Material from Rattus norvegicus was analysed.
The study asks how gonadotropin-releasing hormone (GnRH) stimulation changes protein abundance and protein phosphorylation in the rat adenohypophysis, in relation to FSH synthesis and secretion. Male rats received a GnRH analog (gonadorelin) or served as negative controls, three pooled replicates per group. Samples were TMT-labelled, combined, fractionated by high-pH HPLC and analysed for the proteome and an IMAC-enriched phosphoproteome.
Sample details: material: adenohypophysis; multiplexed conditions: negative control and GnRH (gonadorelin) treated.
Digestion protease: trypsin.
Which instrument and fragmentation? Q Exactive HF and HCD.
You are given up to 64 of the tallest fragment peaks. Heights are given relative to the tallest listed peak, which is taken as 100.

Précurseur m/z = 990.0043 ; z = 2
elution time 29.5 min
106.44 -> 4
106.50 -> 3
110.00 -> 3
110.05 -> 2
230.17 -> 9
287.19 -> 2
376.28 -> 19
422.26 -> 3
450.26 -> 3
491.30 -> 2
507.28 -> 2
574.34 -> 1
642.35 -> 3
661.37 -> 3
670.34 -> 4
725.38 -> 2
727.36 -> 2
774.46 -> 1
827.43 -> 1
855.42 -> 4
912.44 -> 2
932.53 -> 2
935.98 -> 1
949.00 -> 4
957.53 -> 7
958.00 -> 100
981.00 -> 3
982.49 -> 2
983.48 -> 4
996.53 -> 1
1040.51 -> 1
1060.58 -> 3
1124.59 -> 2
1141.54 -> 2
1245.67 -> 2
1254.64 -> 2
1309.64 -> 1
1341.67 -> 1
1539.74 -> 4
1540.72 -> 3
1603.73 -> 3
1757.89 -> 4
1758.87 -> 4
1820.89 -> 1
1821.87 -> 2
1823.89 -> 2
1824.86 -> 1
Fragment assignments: {"y1": 376.28, "y2": 491.30, "y4": 725.38, "y7": 996.53, "y9": 1124.59, "b1": 287.19, "b2": 450.26, "b3": 507.28, "b4": 670.34, "b5": 727.36, "b6": 855.42, "b7": 912.44, "b8": 983.48, "b9": 1040.51, "b10": 1141.54, "b11": 1254.64, "b12": 1341.67, "b14": 1603.73, "y3-CH4SO": 574.34, "y4-CH4SO": 661.37, "y5-CH4SO": 774.46, "y7-CH4SO": 932.53, "y9-CH4SO": 1060.58, "y11-CH4SO": 1245.67, "b14-CH4SO": 1539.74, "a2": 422.26, "a4": 642.35, "a6": 827.43, "parent-CH4SO++": 958.00, "parent-H2O++": 981.00, "tag ion": 230.17}
Leading candidate: (tmt)-GYGYGQGAGTLSM(ox)DK(tmt), 0.99
Calculated monoisotopic mass: 1977.9872 Da; Error: +3.5 ppm; Backbone bonds with an ion: 14 of 14; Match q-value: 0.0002; Protein: Cysteine and glycine-rich protein 1 (Csrp1, P47875); Observed mass: 1977.994 Da; Residues the ladder does not order: none